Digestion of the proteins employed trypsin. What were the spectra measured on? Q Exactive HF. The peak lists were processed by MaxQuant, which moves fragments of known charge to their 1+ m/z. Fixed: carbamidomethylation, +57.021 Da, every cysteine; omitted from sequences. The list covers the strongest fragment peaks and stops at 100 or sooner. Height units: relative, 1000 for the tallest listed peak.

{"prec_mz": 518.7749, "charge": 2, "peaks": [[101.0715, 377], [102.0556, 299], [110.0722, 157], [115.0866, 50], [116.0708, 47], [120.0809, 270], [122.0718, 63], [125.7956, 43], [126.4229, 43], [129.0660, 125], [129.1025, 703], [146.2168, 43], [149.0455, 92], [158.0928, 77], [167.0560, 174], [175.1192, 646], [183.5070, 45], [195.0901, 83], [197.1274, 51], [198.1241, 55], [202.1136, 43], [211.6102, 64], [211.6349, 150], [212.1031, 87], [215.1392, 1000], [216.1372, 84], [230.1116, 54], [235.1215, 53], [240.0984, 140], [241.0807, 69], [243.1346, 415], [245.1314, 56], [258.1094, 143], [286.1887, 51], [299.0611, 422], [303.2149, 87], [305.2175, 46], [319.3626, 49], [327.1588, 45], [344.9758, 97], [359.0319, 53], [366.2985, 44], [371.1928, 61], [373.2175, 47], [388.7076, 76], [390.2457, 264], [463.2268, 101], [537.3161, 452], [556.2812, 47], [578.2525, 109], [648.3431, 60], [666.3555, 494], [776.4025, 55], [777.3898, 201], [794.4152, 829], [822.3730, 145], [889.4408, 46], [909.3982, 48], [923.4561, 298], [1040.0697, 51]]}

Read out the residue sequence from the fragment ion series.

The precursor's neutral mass is 1035.535 Da, given m/z 518.7749 and charge 2+.

Take water plus a proton (19.018) as the start and read the y series from the C-terminus:
y1 175.1192: +156.1014 = R
y2 303.2149: +128.0957 = K
y3 390.2457: +87.0308 = S
y4 537.3161: +147.0704 = F
y5 666.3555: +129.0394 = E
y6 794.4152: +128.0597 = Q
y7 923.4561: +129.0409 = E
Gap between the last y ion and the whole peptide (MH+): 113.09 = L/I

b series, N-terminal residue first, counted from a proton (1.007):
b2 243.1346: +242.1273 = a gap, perhaps E + L/I, or K + N
b3 371.1928: +128.0582 = Q

Match: LEQEFSKR, calculated mass 1035.535 Da. Note that the steps do not separate L from I.

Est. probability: 99%
Fragment ions:
m/z 101.07: Imm-Q
m/z 102.06: Imm-E
m/z 120.08: Imm-F
m/z 158.09: y1-NH3
m/z 175.12: y1
m/z 215.14: a2
m/z 230.11: internal-EQ-CO
m/z 240.10: internal-EQ-H2O
m/z 243.13: b2
m/z 258.11: internal-EQ
m/z 286.19: y2-NH3
m/z 303.21: y2
m/z 371.19: b3
m/z 373.22: y3-NH3
m/z 388.71: y6-H2O^2
m/z 390.25: y3
m/z 537.32: y4
m/z 648.34: y5-H2O
m/z 666.36: y5
m/z 776.40: y6-H2O
m/z 777.39: y6-NH3
m/z 794.42: y6
m/z 923.46: y7